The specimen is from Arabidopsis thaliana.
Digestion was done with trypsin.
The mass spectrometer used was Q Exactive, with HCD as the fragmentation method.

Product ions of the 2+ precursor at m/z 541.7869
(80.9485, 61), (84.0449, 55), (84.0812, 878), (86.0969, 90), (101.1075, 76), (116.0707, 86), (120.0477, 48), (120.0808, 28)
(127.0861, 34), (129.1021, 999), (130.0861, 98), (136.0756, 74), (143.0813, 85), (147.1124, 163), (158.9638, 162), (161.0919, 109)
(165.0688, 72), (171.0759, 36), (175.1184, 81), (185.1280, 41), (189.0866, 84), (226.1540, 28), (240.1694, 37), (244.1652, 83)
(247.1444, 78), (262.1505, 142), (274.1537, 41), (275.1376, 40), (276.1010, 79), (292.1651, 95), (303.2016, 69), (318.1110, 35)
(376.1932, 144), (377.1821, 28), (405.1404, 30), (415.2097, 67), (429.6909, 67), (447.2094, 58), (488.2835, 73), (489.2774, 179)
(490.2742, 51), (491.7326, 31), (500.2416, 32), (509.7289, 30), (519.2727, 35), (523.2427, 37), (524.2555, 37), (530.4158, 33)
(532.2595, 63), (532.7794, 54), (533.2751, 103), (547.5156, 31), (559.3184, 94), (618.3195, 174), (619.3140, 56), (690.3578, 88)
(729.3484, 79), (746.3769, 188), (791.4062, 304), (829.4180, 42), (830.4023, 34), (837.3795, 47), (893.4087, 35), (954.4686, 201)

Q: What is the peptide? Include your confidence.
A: KYTMAGQGVK
Reliability: high
Close rivals: n/a

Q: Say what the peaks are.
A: {"y1-H2O": 129.1021, "immonium K-NH3": 84.0812, "y8": 791.4062, "y9": 954.4686, "y1": 147.1124, "parent-NH3^2": 533.2751, "y1-NH3": 130.0861, "b2": 292.1651, "y6": 559.3184, "y7": 690.3578, "a1": 101.1075, "immonium Y": 136.0756, "y5": 488.2835, "y3": 303.2016, "immonium Q-NH3": 84.0449, "parent-H2O^2": 532.7794, "b2-H2O": 274.1537, "b2-NH3": 275.1376, "b4": 524.2555}
Likely also present: STM(+15.99)QELNSR, charge 2, m/z 541.25; its peaks: y1 175.1184, b2 189.0866, y2 262.1505, y3 376.1932, y4 489.2774, y5 618.3195, y6 746.3769, y7 893.4087